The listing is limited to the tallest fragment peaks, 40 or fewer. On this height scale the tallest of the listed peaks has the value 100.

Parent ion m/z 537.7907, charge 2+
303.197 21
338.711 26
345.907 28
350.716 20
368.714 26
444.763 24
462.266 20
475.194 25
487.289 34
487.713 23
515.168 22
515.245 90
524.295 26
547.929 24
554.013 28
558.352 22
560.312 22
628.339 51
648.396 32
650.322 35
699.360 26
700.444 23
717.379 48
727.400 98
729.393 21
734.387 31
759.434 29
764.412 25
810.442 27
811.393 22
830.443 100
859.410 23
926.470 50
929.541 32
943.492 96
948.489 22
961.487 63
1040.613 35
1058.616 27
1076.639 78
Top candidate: LYTHIVTDI (confidence 0.99)
Calculated monoisotopic mass: 1073.5757 Da
Mass error: -8.2 ppm
Bond coverage: 5 of 8
Taxon: Homo sapiens
Observed mass: 1073.567 Da
Fragment assignments:
m/z 515.25: b4
m/z 560.31: y5
m/z 628.34: b5
m/z 727.40: b6
m/z 810.44: b7-H2O
m/z 943.49: b8
m/z 961.49: y8

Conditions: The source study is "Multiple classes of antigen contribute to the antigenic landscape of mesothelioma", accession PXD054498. The sample under study is from Homo sapiens. Sample details: material: pleural effusion cells; clinical group: epithelioid malignant pleural mesothelioma; extract: HLA class I peptides (W6/32 immunoprecipitation). No protease digestion was performed before the peptides were measured. MS instrument: Bruker Daltonics timsTOF series.